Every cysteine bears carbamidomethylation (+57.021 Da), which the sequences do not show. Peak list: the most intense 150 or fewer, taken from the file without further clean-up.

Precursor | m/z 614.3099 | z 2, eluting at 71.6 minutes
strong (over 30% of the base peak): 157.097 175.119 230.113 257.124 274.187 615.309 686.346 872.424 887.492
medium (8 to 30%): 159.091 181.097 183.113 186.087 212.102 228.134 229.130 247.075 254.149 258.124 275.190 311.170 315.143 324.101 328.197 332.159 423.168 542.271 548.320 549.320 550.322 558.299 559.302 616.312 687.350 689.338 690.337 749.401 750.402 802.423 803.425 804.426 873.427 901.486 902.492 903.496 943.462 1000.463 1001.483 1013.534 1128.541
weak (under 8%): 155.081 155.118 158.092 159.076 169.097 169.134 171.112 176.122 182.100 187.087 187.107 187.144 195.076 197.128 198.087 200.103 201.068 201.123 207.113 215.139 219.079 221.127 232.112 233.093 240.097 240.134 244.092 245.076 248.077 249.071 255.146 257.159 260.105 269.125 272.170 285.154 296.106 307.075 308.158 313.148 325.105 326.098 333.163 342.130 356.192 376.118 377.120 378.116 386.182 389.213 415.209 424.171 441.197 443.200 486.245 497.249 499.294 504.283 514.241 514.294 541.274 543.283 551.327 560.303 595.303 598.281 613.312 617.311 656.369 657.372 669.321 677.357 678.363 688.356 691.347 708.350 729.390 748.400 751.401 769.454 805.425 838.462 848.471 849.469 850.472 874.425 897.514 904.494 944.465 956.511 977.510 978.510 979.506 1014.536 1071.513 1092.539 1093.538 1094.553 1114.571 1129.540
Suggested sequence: VGAGAWAPEDVR (confident)
Molecular formula: C54H82N16O17 | Calculated monoisotopic mass: 1226.6044 Da | Precursor error: +0.7 ppm | Intensity explained: 38% | Cleavages seen: 9 of 11 | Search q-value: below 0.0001 | Source protein: tRNA pseudouridine synthase A (truA, Q5LNR0) | Residues: 211-222 | Protein's organism: Ruegeria pomeroyi | Neutral mass: 1226.605 Da
Peaks accounted for:
y2 274.187
y7 872.424
y6 686.346
int. GAGA 257.124
y1 175.119
b2 157.097
y7 13C 873.427
y6 13C 687.350
immonium W 159.091
a5 328.197
y8 943.462
int. GAG 186.087
y11 1128.541
b6 542.271
y2 13C 275.190
int. GAGA 13C 258.124
int. GAW 315.143
b3 228.134
b4 285.154
y2-NH3 257.159
y10 1071.513
y3 389.213
b5 356.192
y1-NH3 158.092
y5-NH3 598.281
y11 13C 1129.540
int. PED 342.130
y8 13C 944.465
int. AGAW 386.182
int. AGA 200.103
y7 13C2 874.425
b7-H2O 595.303
y6 13C2 688.356
y1 13C 176.122
y6-NH3 669.321
int. PEDV 441.197

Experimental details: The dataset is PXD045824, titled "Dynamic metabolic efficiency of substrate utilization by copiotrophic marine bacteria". Organisms in this study: Alteromonas macleodii and Ruegeria pomeroyi DSS-3. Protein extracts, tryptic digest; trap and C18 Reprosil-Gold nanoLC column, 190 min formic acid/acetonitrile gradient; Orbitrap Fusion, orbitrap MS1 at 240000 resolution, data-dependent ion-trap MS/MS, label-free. Recorded for this sample: strain: DSS-3; material: cells; medium: acetate. Proteins were proteolysed with trypsin. Mass spectrometer: Orbitrap Fusion.